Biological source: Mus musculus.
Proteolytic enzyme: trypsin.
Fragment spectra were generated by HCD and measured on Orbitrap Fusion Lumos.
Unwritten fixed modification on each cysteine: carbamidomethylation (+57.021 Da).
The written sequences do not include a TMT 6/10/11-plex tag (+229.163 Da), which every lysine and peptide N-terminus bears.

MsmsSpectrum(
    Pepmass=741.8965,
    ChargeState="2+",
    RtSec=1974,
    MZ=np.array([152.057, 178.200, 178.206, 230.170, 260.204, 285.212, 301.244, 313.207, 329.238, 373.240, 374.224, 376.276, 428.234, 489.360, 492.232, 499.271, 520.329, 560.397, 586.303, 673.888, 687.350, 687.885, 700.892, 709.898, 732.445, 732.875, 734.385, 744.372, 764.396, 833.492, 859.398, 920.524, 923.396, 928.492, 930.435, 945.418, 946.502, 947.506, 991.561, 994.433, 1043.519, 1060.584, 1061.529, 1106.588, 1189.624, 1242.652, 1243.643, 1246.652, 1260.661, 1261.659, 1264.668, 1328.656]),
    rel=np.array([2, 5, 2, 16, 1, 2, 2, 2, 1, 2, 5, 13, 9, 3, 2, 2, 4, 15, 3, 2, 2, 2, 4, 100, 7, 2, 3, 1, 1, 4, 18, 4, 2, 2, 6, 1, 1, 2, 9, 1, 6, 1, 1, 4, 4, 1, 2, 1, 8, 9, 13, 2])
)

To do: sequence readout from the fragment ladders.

The precursor ion at m/z 741.8965 carries charge 2+, so its neutral mass is 1481.778 Da.

y ions, from the C-terminus, starting at water plus a proton (19.018):
y1 376.276: +357.258 = K(+229.16)
y2 489.360: +113.084 = L/I
y3 560.397: +71.037 = A
y5 732.445: +172.048 = a gap that fits D + G (order open)
y6 833.492: +101.047 = T
y7 920.524: +87.032 = S
y8 991.561: +71.037 = A
y9 1106.588: +115.027 = D
From the last y ion to the intact peptide (MH+): 376.20 = M(+15.99) with the terminal +229.16

b ions in order from the N-terminus, measured from a proton (1.007):
b2 492.232: +491.225 = a gap that fits D + M(+15.99), or M + M, after taking off the terminal +229.16 (order open)
b ion 923.396: +431.164 = a gap (residues unknown)
b ion 994.433: +71.037 = A
Remainder from the last b ion to MH+ minus water: 470.34 = a gap that fits K(+229.16) + L/I (order open)

The steps fix M(ox)DAST<gap 172.048>ALK, where a mass stands for residues that they leave open. Mass does not tell L from I, so L stands for either.

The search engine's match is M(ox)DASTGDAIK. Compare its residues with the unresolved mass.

- GD: calculated 172.048, observed 172.048
Its calculated mass is 1481.780 Da, and the precursor gives 1481.778.

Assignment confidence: 0.99
Assignments: 376.276 (y1+ +K), 489.360 (y2+ +I), 560.397 (y3+ +A), 732.445 (y5+ +GD), 833.492 (y6+ +T), 920.524 (y7+ +S), 991.561 (y8+ +A), 1106.588 (y9+ +D), 492.232 (b2+ +M(ox)D), 923.396 (b7+), 994.433 (b8+ +A), 428.234 (b2-CH4SO+), 499.271 (b3-CH4SO+), 586.303 (b4-CH4SO+), 687.350 (b5-CH4SO+), 744.372 (b6-CH4SO+), 859.398 (b7-CH4SO+), 930.435 (b8-CH4SO+), 1043.519 (b9-CH4SO+), 709.898 (precursor-CH4SO++), 230.170 (intact tag)